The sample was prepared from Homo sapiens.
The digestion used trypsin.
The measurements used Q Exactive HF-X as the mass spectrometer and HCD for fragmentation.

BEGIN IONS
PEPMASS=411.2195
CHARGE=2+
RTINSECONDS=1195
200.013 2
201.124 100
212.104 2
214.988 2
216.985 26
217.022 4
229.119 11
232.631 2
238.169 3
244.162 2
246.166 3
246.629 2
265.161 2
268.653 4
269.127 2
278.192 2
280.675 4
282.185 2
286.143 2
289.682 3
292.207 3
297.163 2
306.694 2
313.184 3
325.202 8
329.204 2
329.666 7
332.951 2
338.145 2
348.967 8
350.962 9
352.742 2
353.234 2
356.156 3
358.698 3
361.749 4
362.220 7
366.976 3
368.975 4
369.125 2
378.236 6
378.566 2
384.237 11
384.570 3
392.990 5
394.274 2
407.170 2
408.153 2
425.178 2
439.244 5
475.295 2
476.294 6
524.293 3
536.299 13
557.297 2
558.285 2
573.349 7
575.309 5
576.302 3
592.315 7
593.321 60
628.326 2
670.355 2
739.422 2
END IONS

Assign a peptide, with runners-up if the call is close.
1. DLGPNSSK(+4.03) (prob. 0.98)

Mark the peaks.
a2 = 201.124, int. PN = 212.104, b2 = 229.119, y2 = 238.169, y5^2+ = 268.653, int. GPN = 269.127, b3 = 286.143, y6^2+ = 297.163, y3 = 325.202, int. GPNS = 356.156, y4 = 439.244, y5 = 536.299, y6-18 = 575.309, y6 = 593.321

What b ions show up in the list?
b2 and b3.

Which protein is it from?
Calpain-1 catalytic subunit (CAPN1, P07384), residues 72 to 79.

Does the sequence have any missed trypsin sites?
None were missed.